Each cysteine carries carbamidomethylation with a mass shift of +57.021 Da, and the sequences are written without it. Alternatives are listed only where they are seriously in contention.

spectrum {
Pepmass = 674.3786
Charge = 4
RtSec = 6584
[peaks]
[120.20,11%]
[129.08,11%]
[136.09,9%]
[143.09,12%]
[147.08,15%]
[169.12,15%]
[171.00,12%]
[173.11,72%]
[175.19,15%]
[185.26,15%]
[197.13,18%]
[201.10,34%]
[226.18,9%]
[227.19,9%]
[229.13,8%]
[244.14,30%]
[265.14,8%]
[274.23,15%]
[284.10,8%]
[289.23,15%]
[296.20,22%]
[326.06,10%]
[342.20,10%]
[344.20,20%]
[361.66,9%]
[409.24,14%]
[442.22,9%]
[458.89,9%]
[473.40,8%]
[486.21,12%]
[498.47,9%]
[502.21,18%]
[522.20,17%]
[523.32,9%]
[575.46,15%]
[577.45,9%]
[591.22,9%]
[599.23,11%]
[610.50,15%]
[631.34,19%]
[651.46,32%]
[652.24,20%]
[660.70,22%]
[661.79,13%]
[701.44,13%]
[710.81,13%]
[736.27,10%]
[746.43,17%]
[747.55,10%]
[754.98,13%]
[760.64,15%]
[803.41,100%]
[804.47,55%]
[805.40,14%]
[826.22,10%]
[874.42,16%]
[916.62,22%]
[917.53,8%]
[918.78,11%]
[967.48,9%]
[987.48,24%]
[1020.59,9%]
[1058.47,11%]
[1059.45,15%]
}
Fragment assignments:
  175.19 y1
  274.23 y2
  502.21 y4
  631.34 y5
  746.43 y6
  803.41 y7
  916.62 y8
  458.89 y8++
  987.48 y9
  1058.47 y10
  201.10 b2
  575.46 b11++
  173.11 a2
  747.55 y6 isotope
  804.47 y7 isotope
  917.53 y8 isotope
First choice: SLPVVLIADKLAESTVAALGDEVEVR (prob. 90%)
Mass error: +0.1 ppm
Bonds covered: 11 of 25
Protein: D-3-phosphoglycerate dehydrogenase (serA, I7FJ29)
Species: Mycolicibacterium smegmatis
Precursor neutral mass: 2693.485 Da
Residues whose order the peaks leave open: S1-L2, P3-L11, A12-V16, V23-E24

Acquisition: Sampled organism(s): Mycolicibacterium smegmatis. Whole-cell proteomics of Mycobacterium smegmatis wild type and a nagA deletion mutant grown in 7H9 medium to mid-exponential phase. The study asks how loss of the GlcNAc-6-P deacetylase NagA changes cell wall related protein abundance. Conditions of this sample: material: whole cells; medium: Middlebrook 7H9; time: mid-exponential phase (OD600 0.8); genotype: wild type. The protein sample was treated with trypsin for digestion. The mass spectrometer used for acquisition was Orbitrap Fusion. Fragment masses are of low resolution, good to about 0.5 m/z.